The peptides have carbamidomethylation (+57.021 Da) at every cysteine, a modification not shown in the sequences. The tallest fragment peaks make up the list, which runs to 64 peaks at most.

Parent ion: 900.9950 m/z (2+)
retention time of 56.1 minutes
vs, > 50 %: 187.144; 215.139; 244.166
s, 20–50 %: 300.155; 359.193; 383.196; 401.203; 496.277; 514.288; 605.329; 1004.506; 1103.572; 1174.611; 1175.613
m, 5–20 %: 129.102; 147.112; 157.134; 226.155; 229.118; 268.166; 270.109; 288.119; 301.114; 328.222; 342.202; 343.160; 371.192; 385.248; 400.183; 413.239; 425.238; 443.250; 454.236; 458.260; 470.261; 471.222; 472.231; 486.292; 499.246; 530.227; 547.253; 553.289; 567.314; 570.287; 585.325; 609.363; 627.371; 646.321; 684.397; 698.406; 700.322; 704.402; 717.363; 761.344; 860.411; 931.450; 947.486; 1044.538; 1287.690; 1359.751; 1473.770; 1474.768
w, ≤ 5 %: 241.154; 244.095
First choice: TLIDAIAVGNEVFVDPK
Reliability: 99%
Chemical formula: C82H133N19O26
Calculated mass: 1799.9669 Da
Mass error: +4.7 ppm
Matched intensity: 73%
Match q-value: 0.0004
Precursor neutral mass: 1799.975 Da
Order taken from the database: T1-L2, N10-E11
Fragment ions:
y1	147.11
y2	244.17
y3	359.19
y4	458.26
y5	605.33
y6	704.40
y8	947.49
y9	1004.51
y10	1103.57
y11	1174.61
y12	1287.69
y14	1473.77
b2	215.14
b3	328.22
b4	443.25
b5	514.29
b6	627.37
b7	698.41
y1-H2O	129.10
y2-H2O	226.16
b4-H2O	425.24
b5-H2O	496.28
b6-H2O	609.36
a2	187.14
a5	486.29
int ID	229.12
int NE	244.10
int IDA	300.16
int GNE	301.11
int LID	342.20
int NEV	343.16
int DAIA	371.19
int VGNE	400.18
int LIDA	413.24
y11 isotope	1175.61

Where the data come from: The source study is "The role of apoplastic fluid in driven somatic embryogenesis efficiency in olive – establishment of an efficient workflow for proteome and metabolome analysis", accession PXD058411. The analysed material came from Olea europaea subsp. europaea. Sample details: strain: cultivar Galega vulgar, embryogenic line; material: conditioned culture medium (secretome). Cleavage enzyme: trypsin. The instrument used was Orbitrap Exploris 240.